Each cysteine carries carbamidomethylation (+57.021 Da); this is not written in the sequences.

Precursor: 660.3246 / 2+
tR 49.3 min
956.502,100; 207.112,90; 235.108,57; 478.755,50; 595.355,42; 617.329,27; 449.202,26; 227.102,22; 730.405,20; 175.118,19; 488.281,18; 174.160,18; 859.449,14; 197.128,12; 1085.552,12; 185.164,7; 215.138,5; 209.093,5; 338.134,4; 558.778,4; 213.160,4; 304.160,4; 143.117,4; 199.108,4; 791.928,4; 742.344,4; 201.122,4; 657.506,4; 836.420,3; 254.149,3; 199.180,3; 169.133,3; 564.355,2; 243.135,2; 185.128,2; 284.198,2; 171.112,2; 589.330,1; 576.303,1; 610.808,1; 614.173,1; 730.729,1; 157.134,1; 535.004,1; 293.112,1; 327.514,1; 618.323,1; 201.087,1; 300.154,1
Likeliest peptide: AYEPQ[+0.9840]IEALQ[+0.9840]R
ID confidence: fairly high
Other possibilities: nothing close
Modified residues: deamidation on Q5 and deamidation on Q10 | Formula: C58H90N14O21 | Theoretical neutral mass: 1318.6405 Da | Share of listed intensity explained: 73% | Bond coverage: 8 of 10 | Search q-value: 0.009 | Observed mass: 1318.635 Da
Fragment annotation:
* 157.134 = internal AL-CO
* 175.118 = y1+
* 185.128 = internal AL
* 199.108 = internal EP-CO
* 201.087 = internal EA
* 207.112 = a2+
* 209.093 = internal EP-H2O
* 215.138 = internal Q[+0.9840]I-CO
* 227.102 = internal EP
* 235.108 = b2+
* 243.135 = internal Q[+0.9840]I
* 293.112 = internal YE
* 304.160 = y2+
* 478.755 = y8++
* 488.281 = y4+
* 617.329 = y5+
* 730.405 = y6+
* 859.449 = y7+
* 956.502 = y8+
* 1085.552 = y9+

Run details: Paleoproteomic study of ancient dental calculus from 40 individuals at archaeological sites across the interior Tibetan Plateau, spanning the late Neolithic to the Imperial period, to trace the onset of dairy consumption. Individuals were grouped by whether they came from arable or non-arable (high-altitude steppe) regions. Extraction blanks and ancient sheep bone positive controls were processed with each of five extraction batches. Proteolysis: trypsin. What were the spectra measured on? Q Exactive.